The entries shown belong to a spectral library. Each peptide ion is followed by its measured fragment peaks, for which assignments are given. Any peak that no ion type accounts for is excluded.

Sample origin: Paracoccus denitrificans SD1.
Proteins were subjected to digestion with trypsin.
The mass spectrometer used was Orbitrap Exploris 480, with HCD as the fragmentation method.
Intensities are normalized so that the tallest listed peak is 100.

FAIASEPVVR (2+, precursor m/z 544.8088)
```
84.045 3 "E-H2O immonium"
86.097 90 "L/I immonium"
102.055 3 "E immonium"
120.081 100 "F immonium"
157.134 12 "int(AI-CO)"
159.076 4 "int(AS)"
175.119 21 "y1+"
185.128 11 "int(AI)"
191.118 27 "a2+"
197.129 3 "int(PV)"
219.113 41 "b2+"
332.197 8 "b3+"
453.282 3 "y4-NH3+"
470.308 22 "y4+"
599.352 5 "y5+"
686.382 31 "y6+"
757.420 50 "y7+"
870.505 23 "y8+"
941.548 4 "y9+"
```
Confidence: 0.99

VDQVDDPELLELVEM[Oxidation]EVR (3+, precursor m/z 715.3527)
```
175.119 31 "y1+"
185.164 10 "int(LV-CO)"
187.108 8 "a2+"
199.181 5 "int(LL-CO)"
213.160 6 "int(LV)"
215.103 16 "b2+"
215.138 15 "int(EL-CO)"
227.102 23 "int(PE)"
227.176 8 "int(LL)"
229.118 6 "int(VE)"
243.134 30 "int(EL)"
244.093 16 "int(DQ)"
274.187 26 "y2+"
277.085 6 "int(EM[Oxidation])"
340.188 24 "int(PEL)"
342.130 7 "int(DPE)"
343.162 52 "b3+"
356.218 10 "int(ELL)"
389.692 8 "y6++"
403.230 16 "y3+"
414.233 7 "a4+"
442.229 15 "b4+"
453.270 6 "int(PELL)"
457.157 9 "int(DDPE)"
458.188 11 "int(DQVD)"
486.267 14 "y4-CH4SO+"
550.265 33 "y4+"
557.255 9 "b5+"
582.312 14 "int(PELLE)"
615.310 49 "y5-CH4SO+"
654.270 6 "b6-H2O+"
661.296 9 "y5-H2O+"
672.283 31 "b6+"
679.307 100 "y5+"
778.375 98 "y6+"
827.462 35 "y7-CH4SO+"
880.364 6 "b8-H2O+"
891.459 66 "y7+"
898.377 68 "b8+"
956.503 39 "y8-CH4SO+"
993.459 9 "b9-H2O+"
1002.489 8 "y8-H2O+"
1011.461 57 "b9+"
1020.503 69 "y8+"
1069.590 16 "y9-CH4SO+"
1124.546 13 "b10+"
1133.588 26 "y9+"
1246.681 7 "y10+"
1253.590 18 "b11+"
```
Confidence: 0.99

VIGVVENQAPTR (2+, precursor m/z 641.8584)
```
101.071 3 "Q immonium"
129.102 13 "int(GV-CO)"
143.118 13 "int(IG-CO)"
157.097 6 "int(GV)"
171.112 8 "int(IG)"
171.149 2 "int(VV-CO)"
175.119 14 "y1+"
185.165 100 "a2+"
199.144 2 "int(VV)"
213.160 41 "b2+"
229.118 4 "int(VE)"
256.165 7 "int(GVV)"
270.181 61 "b3+"
341.254 24 "a4+"
356.191 4 "y3-NH3+"
369.250 15 "b4+"
373.219 22 "y3+"
444.256 17 "y4+"
457.737 2 "y8++"
572.314 8 "y5+"
686.357 22 "y6+"
797.387 2 "y7-H2O+"
798.370 4 "y7-NH3+"
815.399 44 "y7+"
897.441 3 "y8-NH3+"
914.468 84 "y8+"
1013.539 7 "y9+"
1053.526 3 "y10-NH3+"
1070.558 98 "y10+"
```
Confidence: 0.99

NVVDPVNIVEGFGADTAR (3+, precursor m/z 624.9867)
```
169.134 8 "int(PV-CO)"
175.119 18 "y1+"
177.102 10 "int(GF-CO)"
186.124 100 "a2+"
197.128 7 "int(PV)"
200.140 7 "int(NI-CO)"
201.123 4 "int(VE-CO)"
205.097 4 "int(GF)"
214.118 43 "b2+"
228.135 10 "int(NI)"
229.119 9 "int(VE)"
246.155 4 "y2+"
286.140 7 "int(VEG)"
311.171 33 "int(PVN)"
312.155 9 "int(VDP)"
313.187 13 "b3+"
333.156 4 "int(GFGA)"
347.204 30 "y3+"
424.255 16 "int(PVNI)"
426.198 12 "int(DPVN)"
428.213 9 "b4+"
462.230 16 "y4+"
523.322 4 "int(PVNIV)"
525.266 17 "b5+"
533.265 18 "y5+"
590.289 76 "y6+"
738.375 51 "b7+"
794.378 85 "y8+"
834.441 7 "b8-NH3+"
851.462 36 "b8+"
905.403 17 "y9-H2O+"
923.421 95 "y9+"
1022.490 40 "y10+"
1135.581 9 "y11+"
1249.621 11 "y12+"
```
Confidence: 0.99

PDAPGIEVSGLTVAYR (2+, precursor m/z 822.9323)
```
136.075 14 "Y immonium"
143.117 13 "int(GI-CO)"
155.081 26 "int(PG)"
169.096 8 "int(AP)"
171.112 14 "int(GI)"
175.119 33 "y1+"
185.091 11 "a2+"
213.087 78 "b2+"
226.117 8 "int(APG)"
268.166 19 "int(PGI)"
284.124 78 "b3+"
316.148 10 "int(EVS)"
381.174 5 "b4+"
397.209 34 "int(PGIE)"
409.215 15 "y3+"
420.184 5 "b5-H2O+"
438.196 17 "b5+"
496.280 17 "int(PGIEV)"
523.289 21 "a6+"
551.277 13 "b6+"
609.339 18 "y5+"
680.318 17 "b7+"
681.375 100 "y13++"
716.892 30 "y14++"
722.414 5 "y6+"
779.447 31 "y7+"
813.917 11 "precursor-H2O++"
866.472 92 "y8+"
965.541 69 "y9+"
1094.583 95 "y10+"
1207.672 15 "y11+"
1264.695 44 "y12+"
1361.742 100 "y13+"
1432.758 10 "y14+"
1547.777 4 "y15+"
```
Confidence: 0.99